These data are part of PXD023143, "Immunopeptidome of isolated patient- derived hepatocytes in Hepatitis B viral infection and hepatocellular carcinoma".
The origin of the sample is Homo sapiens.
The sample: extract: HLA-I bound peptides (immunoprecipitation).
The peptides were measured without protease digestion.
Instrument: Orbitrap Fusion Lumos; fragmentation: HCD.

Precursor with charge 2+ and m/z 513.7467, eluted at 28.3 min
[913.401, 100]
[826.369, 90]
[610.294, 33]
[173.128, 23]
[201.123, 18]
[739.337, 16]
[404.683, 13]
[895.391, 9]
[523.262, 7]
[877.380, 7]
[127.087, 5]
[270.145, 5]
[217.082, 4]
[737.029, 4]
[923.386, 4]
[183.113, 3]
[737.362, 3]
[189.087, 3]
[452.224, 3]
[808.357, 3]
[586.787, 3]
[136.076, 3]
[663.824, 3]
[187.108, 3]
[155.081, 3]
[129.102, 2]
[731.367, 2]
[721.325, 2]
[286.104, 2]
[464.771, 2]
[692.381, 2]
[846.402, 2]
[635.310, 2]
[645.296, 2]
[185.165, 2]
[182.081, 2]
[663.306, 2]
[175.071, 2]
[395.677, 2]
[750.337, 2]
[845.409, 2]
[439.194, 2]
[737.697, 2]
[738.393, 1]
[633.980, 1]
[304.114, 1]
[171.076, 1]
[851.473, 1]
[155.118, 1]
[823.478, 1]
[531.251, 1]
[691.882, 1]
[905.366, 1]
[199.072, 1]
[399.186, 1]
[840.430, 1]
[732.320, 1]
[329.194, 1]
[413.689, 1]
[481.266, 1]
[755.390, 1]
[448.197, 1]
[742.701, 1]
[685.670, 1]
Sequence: ISSESARNY
Probability correct: 99%
Close rivals: none
Mass error: +1.0 ppm
Share of listed intensity explained: 82%
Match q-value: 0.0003
Protein's organism: Homo sapiens
Peaks accounted for:
| m/z | ion |
|---|---|
| 913.401 | y8 |
| 826.369 | y7 |
| 610.294 | y5 |
| 173.128 | a2 |
| 201.123 | b2 |
| 739.337 | y6 |
| 404.683 | y7-H2O++ |
| 895.391 | y8-H2O |
| 523.262 | y4 |
| 270.145 | b3-H2O |
| 217.082 | internal SE |
| 183.113 | b2-H2O |
| 189.087 | internal SE-CO |
| 452.224 | y3 |
| 808.357 | y7-H2O |
| 136.076 | imm Y |
| 731.367 | b7 |
| 721.325 | y6-H2O |
| 286.104 | internal SSE-H2O |
| 182.081 | y1 |
| 175.071 | internal SS |
| 845.409 | b8 |
| 304.114 | internal SSE |
| 199.072 | internal SE-H2O |
| 399.186 | b4-H2O |
| 413.689 | y7++ |
| 448.197 | y8-H2O++ |